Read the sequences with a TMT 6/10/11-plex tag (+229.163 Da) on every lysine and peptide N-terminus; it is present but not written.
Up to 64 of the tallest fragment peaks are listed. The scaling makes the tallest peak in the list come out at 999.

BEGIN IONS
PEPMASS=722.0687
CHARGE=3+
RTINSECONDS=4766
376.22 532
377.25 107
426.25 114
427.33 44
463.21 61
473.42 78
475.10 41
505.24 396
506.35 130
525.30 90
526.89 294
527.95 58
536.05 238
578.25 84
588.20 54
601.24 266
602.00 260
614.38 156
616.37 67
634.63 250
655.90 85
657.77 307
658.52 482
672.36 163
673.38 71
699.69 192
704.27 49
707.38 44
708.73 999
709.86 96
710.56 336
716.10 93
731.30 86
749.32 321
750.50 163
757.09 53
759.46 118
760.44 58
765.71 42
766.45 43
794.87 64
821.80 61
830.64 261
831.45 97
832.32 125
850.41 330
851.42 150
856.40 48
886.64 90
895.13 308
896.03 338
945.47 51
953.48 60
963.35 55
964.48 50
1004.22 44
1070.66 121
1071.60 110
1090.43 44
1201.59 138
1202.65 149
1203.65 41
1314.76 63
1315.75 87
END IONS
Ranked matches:
#1 PVVFSPTLMLTDEEK (99%)
Modified residues: only the fixed ones; Formula: C93[13C]8H164N18[15N]2O29S; Intensity explained: 63%; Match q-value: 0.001; Precursor neutral mass: 2163.184 Da; Order taken from the database: P1-V2, T7-L8, D12-E13
Peak annotations: y1 (376.22) | y2 (505.24) | y4 (749.32) | y5 (850.41) | y6 (963.35) | b2 (426.25) | b3 (525.30) | b4 (672.36) | b5 (759.46) | b6 (856.40) | b8 (1070.66) | b8^2+ (536.05) | b9 (1201.59) | b9^2+ (601.24) | b10 (1314.76) | b10^2+ (657.77) | b11^2+ (708.73) | b13^2+ (830.64) | b14^2+ (895.13) | y3-18 (616.37) | y4-18 (731.30) | y5-18 (832.32) | y6-18 (945.47) | b8-18^2+ (526.89) | precursor-18^3+ (716.10) | y1 13C (377.25) | b2 13C (427.33) | y2 13C (506.35) | b4 13C (673.38) | y4 13C (750.50) | b5 13C (760.44) | y5 13C (851.42)

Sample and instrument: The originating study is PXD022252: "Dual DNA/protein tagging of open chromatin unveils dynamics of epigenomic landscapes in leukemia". The analysed material came from Homo sapiens. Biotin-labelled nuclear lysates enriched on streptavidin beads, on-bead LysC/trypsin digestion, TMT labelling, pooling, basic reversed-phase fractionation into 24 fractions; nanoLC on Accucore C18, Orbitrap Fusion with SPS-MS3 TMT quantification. Recorded for this sample: material: nuclear lysate; extract: streptavidin enrichment of biotin-tagged chromatin proteins. Digestion: trypsin. How were the spectra acquired? On LTQ Orbitrap, using CID. Fragment tolerance: 0.5 m/z.